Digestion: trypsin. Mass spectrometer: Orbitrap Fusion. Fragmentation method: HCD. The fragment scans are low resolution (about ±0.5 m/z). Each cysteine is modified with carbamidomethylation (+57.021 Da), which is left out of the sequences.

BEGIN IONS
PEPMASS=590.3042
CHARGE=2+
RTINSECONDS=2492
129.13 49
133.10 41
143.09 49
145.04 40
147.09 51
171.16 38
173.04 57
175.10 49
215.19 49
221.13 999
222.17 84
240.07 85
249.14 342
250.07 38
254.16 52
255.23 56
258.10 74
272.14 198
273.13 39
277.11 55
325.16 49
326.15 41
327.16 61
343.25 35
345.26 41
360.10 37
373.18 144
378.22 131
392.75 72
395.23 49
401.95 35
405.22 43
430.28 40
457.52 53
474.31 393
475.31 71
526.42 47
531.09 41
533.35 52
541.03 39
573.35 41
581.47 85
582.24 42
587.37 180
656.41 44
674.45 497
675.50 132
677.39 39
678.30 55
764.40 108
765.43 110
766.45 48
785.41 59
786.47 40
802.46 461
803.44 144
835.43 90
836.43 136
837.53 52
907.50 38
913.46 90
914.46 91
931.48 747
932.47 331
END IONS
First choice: TFEQSITTPR
Reliability: almost certain
PTMs: none; Calculated mass: 1178.5932 Da; Cleavages seen: 8 of 9; Precursor neutral mass: 1178.594 Da
Marked peaks: 175.10 y1 | 221.13 a2 | 249.14 b2 | 254.16 y2-H2O | 255.23 y2-NH3 | 272.14 y2 | 360.10 b3-H2O | 373.18 y3 | 378.22 b3 | 474.31 y4 | 475.31 y4 isotope | 581.47 parent-H2O^2 | 587.37 y5 | 656.41 y6-H2O | 674.45 y6 | 675.50 y6 isotope | 785.41 y7-NH3 | 802.46 y7 | 803.44 y7 isotope | 913.46 y8-H2O | 914.46 y8-NH3 | 931.48 y8 | 932.47 y8 isotope